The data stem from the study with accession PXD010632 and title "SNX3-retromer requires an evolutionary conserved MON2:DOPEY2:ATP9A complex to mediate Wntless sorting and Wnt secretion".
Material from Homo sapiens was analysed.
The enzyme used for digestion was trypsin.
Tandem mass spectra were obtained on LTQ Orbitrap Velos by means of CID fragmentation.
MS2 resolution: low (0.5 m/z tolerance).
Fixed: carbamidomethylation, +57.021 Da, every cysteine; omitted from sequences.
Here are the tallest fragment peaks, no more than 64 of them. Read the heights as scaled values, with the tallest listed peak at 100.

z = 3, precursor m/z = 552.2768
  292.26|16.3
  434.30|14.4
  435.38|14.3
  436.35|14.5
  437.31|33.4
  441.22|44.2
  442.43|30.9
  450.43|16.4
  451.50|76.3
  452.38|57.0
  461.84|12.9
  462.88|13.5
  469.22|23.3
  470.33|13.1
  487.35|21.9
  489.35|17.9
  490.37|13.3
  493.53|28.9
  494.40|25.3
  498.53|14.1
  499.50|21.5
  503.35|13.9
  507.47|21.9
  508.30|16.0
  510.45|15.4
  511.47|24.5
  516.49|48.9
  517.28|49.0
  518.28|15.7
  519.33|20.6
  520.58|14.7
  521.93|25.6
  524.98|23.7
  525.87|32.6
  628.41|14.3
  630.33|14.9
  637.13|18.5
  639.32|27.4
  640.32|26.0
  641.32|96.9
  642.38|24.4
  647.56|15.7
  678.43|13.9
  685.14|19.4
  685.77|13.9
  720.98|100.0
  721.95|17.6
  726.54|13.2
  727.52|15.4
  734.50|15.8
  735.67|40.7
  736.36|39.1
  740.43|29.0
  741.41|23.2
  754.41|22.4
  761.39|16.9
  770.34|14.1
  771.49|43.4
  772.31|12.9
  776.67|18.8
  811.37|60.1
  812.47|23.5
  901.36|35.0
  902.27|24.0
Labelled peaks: {"y3": 441.22, "b8^2": 451.50, "y5": 641.32, "y5+i": 642.38, "y11^2": 678.43, "y12^2 or b13^2": 735.67, "y6": 754.41, "y13^2": 771.49, "b8": 901.36, "b8+i": 902.27}
First choice: LADM(ox)HSTEISLQQR(+10)
Estimated probability: 99%
Chemical formula: C61[13C]6H113N17[15N]4O25S
Calculated mass: 1653.8020 Da
Error: +4.0 ppm
Share of listed intensity explained: 25%
Cleavages seen: 5 of 13
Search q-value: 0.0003
Protein match: Nuclear pore complex protein Nup155 (NUP155, O75694)
Species: Homo sapiens